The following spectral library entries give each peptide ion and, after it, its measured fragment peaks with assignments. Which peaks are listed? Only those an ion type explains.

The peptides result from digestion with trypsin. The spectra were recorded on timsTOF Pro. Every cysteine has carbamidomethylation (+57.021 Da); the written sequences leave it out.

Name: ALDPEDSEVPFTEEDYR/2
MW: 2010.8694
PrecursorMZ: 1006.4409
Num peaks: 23
338.181 12 y2
457.155 5 int DPED
526.245 12 b5
528.734 4 y8++
582.248 8 y4
641.262 33 b6
657.266 18 int PEDSEV
710.293 6 b7-H2O
711.286 6 y5
728.301 17 b7
812.337 14 y6
839.340 5 b8-H2O
856.861 41 y14++
857.351 82 b8
914.374 14 y15++
914.875 30 y15++ iso1
938.396 12 b9-H2O
956.409 68 b9
997.427 5 precursor-H2O++
1053.474 5 b10
1056.452 100 y8
1155.504 8 y9
1284.553 5 y10
Estimated confidence: 90%